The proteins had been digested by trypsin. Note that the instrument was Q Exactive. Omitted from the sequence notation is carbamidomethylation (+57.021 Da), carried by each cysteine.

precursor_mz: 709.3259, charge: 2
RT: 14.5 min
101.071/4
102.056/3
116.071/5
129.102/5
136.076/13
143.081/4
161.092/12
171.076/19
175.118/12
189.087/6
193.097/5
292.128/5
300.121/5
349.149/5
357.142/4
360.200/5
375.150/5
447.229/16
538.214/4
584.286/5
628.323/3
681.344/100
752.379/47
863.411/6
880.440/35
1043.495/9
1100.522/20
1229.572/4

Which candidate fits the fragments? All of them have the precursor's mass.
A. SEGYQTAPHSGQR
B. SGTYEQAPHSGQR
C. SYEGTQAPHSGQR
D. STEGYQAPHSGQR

D fits best.

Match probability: 99%
Annotation:
- 101.071: imm Q
- 102.056: imm E
- 136.076: imm Y
- 161.092: a2
- 171.076: b2-H2O
- 175.118: y1
- 189.087: b2
- 292.128: internal-YQ
- 300.121: b3-H2O
- 349.149: internal-GYQ
- 357.142: b4-H2O
- 360.200: y3
- 375.150: b4
- 447.229: y4
- 538.214: b5
- 584.286: y5
- 681.344: y6
- 752.379: y7
- 863.411: y8-NH3
- 880.440: y8
- 1043.495: y9
- 1100.522: y10
- 1229.572: y11